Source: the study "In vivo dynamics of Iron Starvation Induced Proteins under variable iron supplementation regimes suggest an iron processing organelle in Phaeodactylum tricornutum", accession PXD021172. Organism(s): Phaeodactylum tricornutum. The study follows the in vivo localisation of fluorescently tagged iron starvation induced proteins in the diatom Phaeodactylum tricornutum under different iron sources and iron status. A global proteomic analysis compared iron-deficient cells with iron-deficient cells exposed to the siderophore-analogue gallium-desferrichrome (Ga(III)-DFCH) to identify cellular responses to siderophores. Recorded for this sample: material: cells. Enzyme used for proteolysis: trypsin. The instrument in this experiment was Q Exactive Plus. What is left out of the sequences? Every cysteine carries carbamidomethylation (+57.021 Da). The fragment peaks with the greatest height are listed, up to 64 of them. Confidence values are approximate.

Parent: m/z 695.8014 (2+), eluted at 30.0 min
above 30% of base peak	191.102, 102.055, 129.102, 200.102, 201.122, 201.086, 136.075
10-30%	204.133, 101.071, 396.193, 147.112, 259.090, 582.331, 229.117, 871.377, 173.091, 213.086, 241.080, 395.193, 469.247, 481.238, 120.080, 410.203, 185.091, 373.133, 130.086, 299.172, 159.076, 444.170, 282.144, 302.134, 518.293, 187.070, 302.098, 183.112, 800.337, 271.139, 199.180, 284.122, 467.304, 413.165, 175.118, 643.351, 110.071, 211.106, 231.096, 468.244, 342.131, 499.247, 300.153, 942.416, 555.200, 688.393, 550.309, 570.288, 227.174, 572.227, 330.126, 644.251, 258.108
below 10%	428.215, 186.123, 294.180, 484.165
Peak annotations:
191.102  y2 +TA
229.117  b2 +EV
300.153  b3 +A
428.215  b4 +Q
499.247  b5 +A
570.288  b6 +A
800.337  b8 +DD
871.377  b9 +A
942.416  b10 +A
173.091  y2-H2O
302.134  y3-H2O
211.106  b2-H2O
282.144  b3-H2O
410.203  b4-H2O
481.238  b5-H2O
102.055  a1
201.122  a2
258.108  int. AAD
271.139  int. AQA
299.172  int. VAQ
302.098  int. ADD
330.126  int. AEE
373.133  int. AADD
101.071  Q immonium
Candidate peptides: {"EVAQAADDAAEETA": "secure, 99%"}
Mods: none; Chemical formula: C55H87N15O27; Matched intensity: 42%; Organism: Phaeodactylum tricornutum; Neutral mass: 1389.588 Da